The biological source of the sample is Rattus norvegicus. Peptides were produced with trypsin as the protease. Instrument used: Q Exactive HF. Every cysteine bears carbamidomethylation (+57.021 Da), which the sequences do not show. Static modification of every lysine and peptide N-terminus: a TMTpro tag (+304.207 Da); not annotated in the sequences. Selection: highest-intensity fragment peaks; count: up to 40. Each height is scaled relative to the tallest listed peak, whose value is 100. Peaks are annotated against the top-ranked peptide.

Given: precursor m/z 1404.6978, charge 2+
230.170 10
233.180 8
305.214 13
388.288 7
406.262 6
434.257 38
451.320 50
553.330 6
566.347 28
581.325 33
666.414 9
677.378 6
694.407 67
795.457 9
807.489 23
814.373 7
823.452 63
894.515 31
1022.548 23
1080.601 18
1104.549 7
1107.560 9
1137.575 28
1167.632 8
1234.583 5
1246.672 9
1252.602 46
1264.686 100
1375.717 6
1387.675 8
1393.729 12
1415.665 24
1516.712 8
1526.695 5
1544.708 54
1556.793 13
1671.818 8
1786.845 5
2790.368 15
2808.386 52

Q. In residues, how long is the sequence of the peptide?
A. 18 residues long.

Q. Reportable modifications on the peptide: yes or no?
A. No, there is none to report.

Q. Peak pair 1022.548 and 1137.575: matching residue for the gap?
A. The separation is 115.027, consistent with aspartate (D) at residue mass 115.027.

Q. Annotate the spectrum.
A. y1 +K = 451.320, y2 +D = 566.347, y4 +LQ = 807.489, y5 +S = 894.515, y6 +W = 1080.601, y7 +S = 1167.632, y8 +P = 1264.686, y9 +E = 1393.729, y10 +Y = 1556.793, y11 +D = 1671.818, y12 +D = 1786.845, b1 +E = 434.257, b2 +F = 581.325, b3 +L = 694.407, b4 +E = 823.452, b6 +AQ = 1022.548, b7 +D = 1137.575, b8 +D = 1252.602, b9 +Y = 1415.665, b10 +E = 1544.708, y3-NH3 = 677.378, y8-H2O = 1246.672, y9-H2O = 1375.717, b8-H2O = 1234.583, b10-H2O = 1526.695, a1 = 406.262, a2 = 553.330, a3 = 666.414, a4 = 795.457, a9 = 1387.675, a10 = 1516.712, precursor = 2808.386, whole tag = 305.214

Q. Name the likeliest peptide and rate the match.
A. EFLEAQDDYEPSWSLQDK, firm

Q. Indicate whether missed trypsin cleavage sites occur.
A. No, none.

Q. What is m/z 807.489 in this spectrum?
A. Peak at m/z 807.489, assigned y4: the last 4 residues (LQDK), charge 1+.

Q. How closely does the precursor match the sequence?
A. Theoretical m/z 1404.6966; mass error +0.8 ppm.